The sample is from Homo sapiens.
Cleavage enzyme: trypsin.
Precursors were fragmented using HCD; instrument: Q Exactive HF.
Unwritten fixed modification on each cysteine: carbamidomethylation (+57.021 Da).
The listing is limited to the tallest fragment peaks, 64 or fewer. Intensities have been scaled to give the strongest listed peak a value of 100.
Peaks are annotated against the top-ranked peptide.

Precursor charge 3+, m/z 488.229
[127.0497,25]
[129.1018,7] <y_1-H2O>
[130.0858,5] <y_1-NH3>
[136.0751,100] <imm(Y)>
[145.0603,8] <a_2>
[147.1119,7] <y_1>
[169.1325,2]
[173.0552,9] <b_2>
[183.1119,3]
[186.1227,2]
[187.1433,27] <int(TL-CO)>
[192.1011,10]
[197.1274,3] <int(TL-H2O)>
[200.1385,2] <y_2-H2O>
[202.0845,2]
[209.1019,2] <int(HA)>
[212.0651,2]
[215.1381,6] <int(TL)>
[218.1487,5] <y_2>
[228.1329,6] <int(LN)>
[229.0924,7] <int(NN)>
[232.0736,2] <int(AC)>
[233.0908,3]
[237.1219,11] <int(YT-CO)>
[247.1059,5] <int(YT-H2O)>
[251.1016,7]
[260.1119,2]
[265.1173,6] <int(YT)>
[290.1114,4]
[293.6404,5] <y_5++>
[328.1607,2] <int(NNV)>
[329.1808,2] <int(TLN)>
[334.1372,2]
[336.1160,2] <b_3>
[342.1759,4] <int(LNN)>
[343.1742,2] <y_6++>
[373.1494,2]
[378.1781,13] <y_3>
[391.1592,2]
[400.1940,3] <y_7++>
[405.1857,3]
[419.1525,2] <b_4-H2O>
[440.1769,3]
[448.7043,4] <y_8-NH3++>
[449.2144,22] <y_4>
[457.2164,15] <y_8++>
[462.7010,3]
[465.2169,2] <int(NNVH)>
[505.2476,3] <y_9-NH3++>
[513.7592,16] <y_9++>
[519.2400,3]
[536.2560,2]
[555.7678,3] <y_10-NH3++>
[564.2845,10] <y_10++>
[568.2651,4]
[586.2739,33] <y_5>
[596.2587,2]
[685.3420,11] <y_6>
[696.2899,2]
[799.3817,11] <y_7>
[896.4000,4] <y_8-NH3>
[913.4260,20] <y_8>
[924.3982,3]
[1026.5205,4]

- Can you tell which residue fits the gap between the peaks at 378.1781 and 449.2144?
  Delta = 71.0363; match: alanine (A) (residue mass 71.0371).

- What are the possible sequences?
  GDYTLNNVHACAK
Estimated probability: 99%